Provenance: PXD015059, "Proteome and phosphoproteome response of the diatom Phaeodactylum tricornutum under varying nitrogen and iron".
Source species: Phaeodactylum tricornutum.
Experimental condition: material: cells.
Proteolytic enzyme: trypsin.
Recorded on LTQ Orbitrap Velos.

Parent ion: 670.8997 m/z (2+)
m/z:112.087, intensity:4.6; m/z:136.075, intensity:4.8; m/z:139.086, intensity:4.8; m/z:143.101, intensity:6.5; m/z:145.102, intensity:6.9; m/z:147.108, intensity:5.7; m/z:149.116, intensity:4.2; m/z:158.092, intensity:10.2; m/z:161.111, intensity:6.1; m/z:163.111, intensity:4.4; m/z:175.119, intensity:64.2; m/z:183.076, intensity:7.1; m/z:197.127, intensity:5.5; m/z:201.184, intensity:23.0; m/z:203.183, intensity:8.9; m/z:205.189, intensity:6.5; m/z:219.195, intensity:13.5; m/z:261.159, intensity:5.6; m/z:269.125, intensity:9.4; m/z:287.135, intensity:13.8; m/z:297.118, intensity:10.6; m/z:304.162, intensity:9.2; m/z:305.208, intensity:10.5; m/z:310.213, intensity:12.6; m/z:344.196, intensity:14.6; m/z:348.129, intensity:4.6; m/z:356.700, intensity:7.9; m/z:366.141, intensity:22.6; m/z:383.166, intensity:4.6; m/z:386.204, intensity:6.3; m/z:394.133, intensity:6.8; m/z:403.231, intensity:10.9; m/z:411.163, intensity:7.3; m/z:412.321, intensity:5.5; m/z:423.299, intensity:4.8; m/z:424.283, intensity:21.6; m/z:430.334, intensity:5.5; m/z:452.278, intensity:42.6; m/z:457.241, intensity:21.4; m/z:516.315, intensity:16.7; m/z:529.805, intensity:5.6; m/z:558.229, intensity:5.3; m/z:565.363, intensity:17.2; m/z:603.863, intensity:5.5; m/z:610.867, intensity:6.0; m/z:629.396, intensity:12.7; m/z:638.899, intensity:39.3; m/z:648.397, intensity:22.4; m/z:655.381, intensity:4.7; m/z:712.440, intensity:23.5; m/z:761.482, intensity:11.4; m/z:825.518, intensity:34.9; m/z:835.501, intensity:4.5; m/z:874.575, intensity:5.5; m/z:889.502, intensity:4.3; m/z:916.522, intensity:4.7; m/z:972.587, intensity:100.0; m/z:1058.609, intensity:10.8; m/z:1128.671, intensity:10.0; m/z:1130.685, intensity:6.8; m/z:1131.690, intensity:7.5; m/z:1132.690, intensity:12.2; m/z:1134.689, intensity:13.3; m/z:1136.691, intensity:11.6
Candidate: (+304.21)-FLM(+15.99)ILVER - confident
PTMs: an iTRAQ 8-plex tag on the N-terminus and oxidation on M3
Formula: C55[13C]7H105N14[15N]O15S
Intensity explained: 41%
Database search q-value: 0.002
From protein: ATP synthase subunit delta, chloroplastic (atpD, A0T0F0)
Protein positions: 81-88
Organism: Phaeodactylum tricornutum
Measured neutral mass: 1339.785 Da
Assigned peaks: immonium R-NH3 at 112.09, y1-NH3 at 158.09, y1 at 175.12, y2-NH3 at 287.14, y2 at 304.16, y3-NH3 at 386.20, y3 at 403.23, a1 at 424.28, b1 at 452.28, y4 at 516.32, b2 at 565.36, y5 at 629.40, prec-CH4SO 2+ at 638.90, b3-CH4SO at 648.40, b4-CH4SO at 761.48, y7-CH4SO at 825.52, b5-CH4SO at 874.58, y7 at 889.50